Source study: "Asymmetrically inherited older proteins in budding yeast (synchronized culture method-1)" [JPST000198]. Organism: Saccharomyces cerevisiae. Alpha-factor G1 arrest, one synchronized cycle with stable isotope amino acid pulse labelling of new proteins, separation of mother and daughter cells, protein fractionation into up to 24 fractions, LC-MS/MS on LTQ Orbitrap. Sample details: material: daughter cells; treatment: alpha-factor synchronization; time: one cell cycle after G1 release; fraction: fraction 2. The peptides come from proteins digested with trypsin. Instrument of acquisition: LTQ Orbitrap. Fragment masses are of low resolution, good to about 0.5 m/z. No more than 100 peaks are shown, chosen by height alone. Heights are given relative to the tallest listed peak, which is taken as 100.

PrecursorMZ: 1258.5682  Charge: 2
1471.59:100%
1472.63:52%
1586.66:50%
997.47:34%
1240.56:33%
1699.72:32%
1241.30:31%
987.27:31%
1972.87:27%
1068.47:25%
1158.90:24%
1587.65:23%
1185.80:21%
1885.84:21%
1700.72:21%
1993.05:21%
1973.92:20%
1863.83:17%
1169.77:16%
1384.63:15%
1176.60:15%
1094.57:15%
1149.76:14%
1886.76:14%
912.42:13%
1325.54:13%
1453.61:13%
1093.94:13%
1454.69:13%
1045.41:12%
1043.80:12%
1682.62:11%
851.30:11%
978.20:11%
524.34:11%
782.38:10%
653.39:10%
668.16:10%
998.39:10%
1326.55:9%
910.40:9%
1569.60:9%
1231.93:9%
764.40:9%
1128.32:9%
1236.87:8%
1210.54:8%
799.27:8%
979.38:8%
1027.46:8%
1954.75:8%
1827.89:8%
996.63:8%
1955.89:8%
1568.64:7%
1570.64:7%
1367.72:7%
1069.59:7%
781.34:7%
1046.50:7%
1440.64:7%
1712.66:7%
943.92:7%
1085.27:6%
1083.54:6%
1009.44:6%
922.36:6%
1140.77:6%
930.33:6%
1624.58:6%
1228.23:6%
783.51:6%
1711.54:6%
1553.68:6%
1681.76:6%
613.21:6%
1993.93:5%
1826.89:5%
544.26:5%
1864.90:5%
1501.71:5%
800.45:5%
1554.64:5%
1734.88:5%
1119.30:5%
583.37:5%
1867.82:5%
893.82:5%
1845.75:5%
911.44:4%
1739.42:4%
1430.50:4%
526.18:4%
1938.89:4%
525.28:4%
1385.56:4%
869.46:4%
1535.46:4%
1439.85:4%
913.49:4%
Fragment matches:
m/z 1471.59: y13
m/z 1472.63: y13 M+1
m/z 1586.66: y14
m/z 997.47: y8
m/z 1699.72: y15
m/z 987.27: y17^2
m/z 1972.87: y17
m/z 1068.47: y9
m/z 1587.65: y14 M+1
m/z 1885.84: y16
m/z 1700.72: y15 M+1
m/z 1973.92: y17 M+1
m/z 1863.83: b17
m/z 1384.63: y12
m/z 1149.76: y20-H2O^2
m/z 1886.76: y16 M+1
m/z 912.42: b8-H2O
m/z 1453.61: y13-H2O
m/z 1093.94: y19^2
m/z 1454.69: y13-H2O M+1
m/z 1045.41: b9
m/z 1043.80: y18^2
m/z 524.34: y4
m/z 782.38: y6
m/z 653.39: y5
m/z 998.39: y8 M+1
m/z 910.40: y7
m/z 1569.60: y14-NH3
m/z 799.27: b7-H2O
m/z 1027.46: b9-H2O
m/z 1568.64: y14-H2O
m/z 1570.64: y14-NH3 M+1
m/z 1069.59: y9 M+1
m/z 1046.50: b9 M+1
m/z 930.33: b8
m/z 783.51: y6 M+1
m/z 1681.76: y15-H2O
m/z 613.21: b6-H2O
m/z 544.26: b5
m/z 1864.90: b17 M+1
m/z 1501.71: b14-H2O
m/z 800.45: b7-H2O M+1
m/z 1734.88: b16
m/z 1867.82: y16-H2O
m/z 1845.75: b17-H2O
m/z 911.44: y7 M+1
m/z 526.18: b5-H2O
m/z 525.28: y4 M+1
m/z 1385.56: y12 M+1
m/z 913.49: b8-H2O M+1
Sequences that fit:
1. AEETISWLDSNTTASKEEFDDK [confident, 99%]
PTMs: none
Chemical formula: C107H162N26O44
Mass error: -0.8 ppm
Intensity explained: 62%
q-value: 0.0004
Taxon: Saccharomyces cerevisiae
Stretches of unproven order: A1-E3, N11-T13, F19-K22